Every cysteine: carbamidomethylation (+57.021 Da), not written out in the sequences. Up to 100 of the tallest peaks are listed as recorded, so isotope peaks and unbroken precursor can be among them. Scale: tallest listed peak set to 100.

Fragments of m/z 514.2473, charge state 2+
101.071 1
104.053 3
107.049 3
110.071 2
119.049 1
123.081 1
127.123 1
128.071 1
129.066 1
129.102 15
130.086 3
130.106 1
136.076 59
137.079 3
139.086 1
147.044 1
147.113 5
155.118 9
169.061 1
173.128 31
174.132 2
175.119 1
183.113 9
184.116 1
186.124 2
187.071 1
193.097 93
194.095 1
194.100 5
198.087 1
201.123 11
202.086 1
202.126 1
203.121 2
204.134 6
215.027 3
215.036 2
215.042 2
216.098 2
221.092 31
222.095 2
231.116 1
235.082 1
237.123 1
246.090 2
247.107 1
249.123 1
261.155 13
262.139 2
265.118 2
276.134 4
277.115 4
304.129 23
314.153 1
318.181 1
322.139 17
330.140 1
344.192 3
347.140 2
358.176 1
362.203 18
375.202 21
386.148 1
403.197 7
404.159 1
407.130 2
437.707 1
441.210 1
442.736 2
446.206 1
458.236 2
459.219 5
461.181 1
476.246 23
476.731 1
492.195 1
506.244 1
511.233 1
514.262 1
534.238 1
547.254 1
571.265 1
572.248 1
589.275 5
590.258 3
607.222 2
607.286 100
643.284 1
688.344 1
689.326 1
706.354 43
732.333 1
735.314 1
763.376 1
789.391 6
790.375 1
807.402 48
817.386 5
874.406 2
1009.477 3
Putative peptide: GYTVMNTGGK (confidence 99%)
PTMs: none
Formula: C43H70N12O15S
Calculated monoisotopic mass: 1026.4804 Da
Intensity explained: 87%
Source protein: Membrane-associated protein slr1513 (slr1513, P73954)
Protein positions: 31-40
Order taken from the database: G1-Y2
Interpreted peaks: 104.053 imm(M), 129.102 y1-18, 130.086 y1-17, 130.106 y1-18+i, 136.076 imm(Y), 137.079 imm(Y)+i, 147.113 y1, 173.128 int TV-28, 174.132 int TV-28+i, 183.113 int TV-18, 184.116 int TV-18+i, 186.124 y2-18, 193.097 a2, 194.100 a2+i, 198.087 int NT-18, 201.123 int TV, 202.126 int TV+i, 203.121 int VM-28, 204.134 y2, 216.098 int NT, 221.092 b2, 222.095 b2+i, 231.116 int VM, 237.123 int YT-28, 246.090 int MN, 247.107 int YT-18, 261.155 y3, 265.118 int YT, 304.129 b3-18, 322.139 b3, 330.140 int NTGG, 344.192 y4-18, 347.140 int MNT, 362.203 y4, 403.197 b4-18, 404.159 int MNTG, 446.206 int TVMN, 458.236 y5-18, 459.219 y5-17, 476.246 y5, 476.731 y9-18(2+), 534.238 b5-18, 589.275 y6-18, 590.258 y6-17, 607.286 y6, 688.344 y7-18, 689.326 y7-17, 706.354 y7, 789.391 y8-18, 790.375 y8-17, 807.402 y8

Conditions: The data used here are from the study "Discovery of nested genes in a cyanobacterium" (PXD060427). Sample organism: Synechocystis sp. PCC 6803. The sample: strain: PCC 6803; material: cells; genotype: wild type with plasmid pVZ322S expressing Slr1079-3xFLAG; treatment: bait: Slr1079-3xFLAG; time: 24 h after rhamnose induction; medium: CD medium (high-density cultivation); extract: anti-FLAG co-immunoprecipitation eluate. Protease for the digest: trypsin. What were the spectra measured on? Q Exactive HF. Fragment peaks have been charge-reduced to 1+ wherever their charge could be determined.